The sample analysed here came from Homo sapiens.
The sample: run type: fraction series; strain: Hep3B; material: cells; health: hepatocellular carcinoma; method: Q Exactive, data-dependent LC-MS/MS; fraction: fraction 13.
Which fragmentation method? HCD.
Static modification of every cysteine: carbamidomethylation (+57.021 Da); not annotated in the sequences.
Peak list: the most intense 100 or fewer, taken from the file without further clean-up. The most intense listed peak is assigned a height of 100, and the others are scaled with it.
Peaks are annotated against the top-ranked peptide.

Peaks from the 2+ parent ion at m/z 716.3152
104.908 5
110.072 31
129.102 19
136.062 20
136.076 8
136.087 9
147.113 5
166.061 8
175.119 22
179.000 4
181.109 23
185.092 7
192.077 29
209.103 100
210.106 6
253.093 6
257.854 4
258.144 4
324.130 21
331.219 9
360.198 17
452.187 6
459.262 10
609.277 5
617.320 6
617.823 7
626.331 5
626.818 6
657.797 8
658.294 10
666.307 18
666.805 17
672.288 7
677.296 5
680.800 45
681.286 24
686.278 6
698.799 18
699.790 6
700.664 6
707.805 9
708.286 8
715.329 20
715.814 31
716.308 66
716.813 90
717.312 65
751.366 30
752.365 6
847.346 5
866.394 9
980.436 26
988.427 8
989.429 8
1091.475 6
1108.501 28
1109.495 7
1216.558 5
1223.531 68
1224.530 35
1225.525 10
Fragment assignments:
110.072 → imm. H
136.076 → imm. Y
175.119 → y1
181.109 → a2
209.103 → b2
210.106 → b2 13C
253.093 → int HD
324.130 → b3
360.198 → y3
452.187 → b4
459.262 → y4
672.288 → y11-NH3++
680.800 → y11++
707.805 → precursor-NH3++
751.366 → y6
752.365 → y6 13C
866.394 → y7
980.436 → y8
1091.475 → y9-NH3
1108.501 → y9
1223.531 → y10
1224.530 → y10 13C
1225.525 → y10 13C2
Potential peptides:
  AHDQNDYEVGQR | 0.99
Chemical formula: C58H86N20O23; Calculated monoisotopic mass: 1430.6175 Da; Cleavages seen: 9 of 11; Species: Homo sapiens; Observed mass: 1430.616 Da; Order not shown by the fragments: Y7-E8, G10-Q11